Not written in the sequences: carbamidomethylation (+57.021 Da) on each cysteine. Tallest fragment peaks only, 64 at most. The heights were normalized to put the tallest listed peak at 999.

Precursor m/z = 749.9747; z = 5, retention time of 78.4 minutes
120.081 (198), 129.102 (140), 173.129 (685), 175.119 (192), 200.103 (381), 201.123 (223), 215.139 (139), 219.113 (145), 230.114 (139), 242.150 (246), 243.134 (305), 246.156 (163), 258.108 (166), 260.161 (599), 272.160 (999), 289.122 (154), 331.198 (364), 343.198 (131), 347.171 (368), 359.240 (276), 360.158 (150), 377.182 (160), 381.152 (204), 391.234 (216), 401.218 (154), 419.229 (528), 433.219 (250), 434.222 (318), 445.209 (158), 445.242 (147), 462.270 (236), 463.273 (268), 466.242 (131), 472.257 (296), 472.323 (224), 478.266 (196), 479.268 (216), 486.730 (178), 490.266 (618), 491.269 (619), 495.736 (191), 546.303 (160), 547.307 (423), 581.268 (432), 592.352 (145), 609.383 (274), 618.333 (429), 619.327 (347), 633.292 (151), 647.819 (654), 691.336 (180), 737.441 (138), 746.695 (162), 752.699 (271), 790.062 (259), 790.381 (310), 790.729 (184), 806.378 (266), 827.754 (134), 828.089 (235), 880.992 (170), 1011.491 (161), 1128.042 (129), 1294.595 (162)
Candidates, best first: {"SLGAHDPQTTQELLTTLRDASESPGENCQHLLAR": "90%"}
Theoretical neutral mass: 3744.8126 Da | Error: +6.5 ppm | Intensity explained: 33% | Backbone bonds with an ion: 15 of 33 | Taxon: Homo sapiens | Stretches of unproven order: S1-L2, G3-H5, P7-Q8, T9-E12, T15-E22, P24-C28
Matched peaks: a2 = 173.129, y1 = 175.119, b2 = 201.123, int LGA = 242.150, y2 = 246.156, y3 = 359.240, int GAHD = 381.152, b9-H2O^2 = 445.209, b5 = 466.242, y4 = 472.323, b10-H2O^2 = 495.736, b6 = 581.268, y5-NH3 = 592.352, y5 = 609.383, b12^2 = 633.292, y11^2 = 647.819, y12^2 = 691.336, y6 = 737.441, y21^3 = 790.062, b8 = 806.378, y22^3 = 827.754, y22^3 13C = 828.089, y20^2 = 1128.042

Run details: Source species: Homo sapiens. Recorded for this sample: clinical group: histologically normal; time: fetal; material: liver; extract: basic reversed-phase peptide fractionation; method: basic reversed-phase fractionation, LTQ Orbitrap Elite; fraction: 17. Fragmentation mode: HCD.